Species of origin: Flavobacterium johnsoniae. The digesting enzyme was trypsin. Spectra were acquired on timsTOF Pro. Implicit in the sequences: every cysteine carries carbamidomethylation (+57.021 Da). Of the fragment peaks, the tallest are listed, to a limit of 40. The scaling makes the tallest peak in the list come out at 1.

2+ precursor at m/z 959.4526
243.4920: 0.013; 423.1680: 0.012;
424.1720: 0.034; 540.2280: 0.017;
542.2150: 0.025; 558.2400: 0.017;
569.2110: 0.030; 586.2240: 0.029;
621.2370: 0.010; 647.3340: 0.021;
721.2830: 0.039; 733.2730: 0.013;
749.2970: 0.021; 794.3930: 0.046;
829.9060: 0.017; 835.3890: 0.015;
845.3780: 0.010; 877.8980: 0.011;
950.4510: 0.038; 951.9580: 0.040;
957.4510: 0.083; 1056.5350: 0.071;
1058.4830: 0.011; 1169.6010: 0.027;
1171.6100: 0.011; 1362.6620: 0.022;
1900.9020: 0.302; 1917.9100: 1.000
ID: QMYYYLVYFNKEEK
Estimated confidence: 0.99
Modifications: none
Chemical formula: C92H128N18O25S
Monoisotopic mass: 1916.9019 Da
Precursor mass error: -5.9 ppm
Backbone bonds with an ion: 8 of 13
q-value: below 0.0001
Observed mass: 1916.891 Da
Marked peaks:
243.4920: 0.013 = ?; 423.1680: 0.012 = b3;
424.1720: 0.034 = ?; 540.2280: 0.017 = ?;
542.2150: 0.025 = ?; 558.2400: 0.017 = a4;
569.2110: 0.030 = b4-NH3; 586.2240: 0.029 = b4;
621.2370: 0.010 = int. MYYY; 647.3340: 0.021 = y5;
721.2830: 0.039 = ?; 733.2730: 0.013 = ?;
749.2970: 0.021 = b5; 794.3930: 0.046 = y6;
829.9060: 0.017 = y12 2+; 835.3890: 0.015 = ?;
845.3780: 0.010 = ?; 877.8980: 0.011 = b13-NH3 2+;
950.4510: 0.038 = precursor-H2O 2+; 951.9580: 0.040 = ?;
957.4510: 0.083 = y7; 1056.5350: 0.071 = y8;
1058.4830: 0.011 = ?; 1169.6010: 0.027 = y9;
1171.6100: 0.011 = ?; 1362.6620: 0.022 = ?;
1900.9020: 0.302 = ?; 1917.9100: 1.000 = precursor